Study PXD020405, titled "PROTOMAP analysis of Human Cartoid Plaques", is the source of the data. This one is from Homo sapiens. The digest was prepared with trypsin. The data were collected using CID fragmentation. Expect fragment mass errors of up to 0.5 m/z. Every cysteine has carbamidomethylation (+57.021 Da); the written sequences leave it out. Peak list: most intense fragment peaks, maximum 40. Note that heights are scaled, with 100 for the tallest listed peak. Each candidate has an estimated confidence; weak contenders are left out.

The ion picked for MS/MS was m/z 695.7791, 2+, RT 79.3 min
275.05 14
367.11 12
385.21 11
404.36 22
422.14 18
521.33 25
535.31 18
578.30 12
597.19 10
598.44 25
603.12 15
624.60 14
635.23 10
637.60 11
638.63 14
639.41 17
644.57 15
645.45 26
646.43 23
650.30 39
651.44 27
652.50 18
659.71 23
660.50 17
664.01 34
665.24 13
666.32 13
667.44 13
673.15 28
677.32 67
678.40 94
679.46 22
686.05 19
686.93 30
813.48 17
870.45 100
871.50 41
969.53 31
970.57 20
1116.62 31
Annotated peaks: y4 (404.36); y5 +M (535.31); y6 +D (650.30); y7 +Y (813.48); y8 +G (870.45); y9 +V (969.53); y10 +M[+15.9949] (1116.62); b2 +NC (275.05); b3 +M[+15.9949] (422.14); b4 +V (521.33); b5 +G (578.30); precursor-H2O++ (686.93); y8 iso1 (871.50); y9 iso1 (970.57)
Call: NCM[+15.9949]VGYDMGATR
Probability correct: 99%
Modified residues: oxidation on M3 | Elemental formula: C54H87N17O20S3 | Monoisotopic mass: 1389.5475 Da | Mass error: -2.8 ppm | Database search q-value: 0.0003 | Stretches of unproven order: N1-C2, G9-R12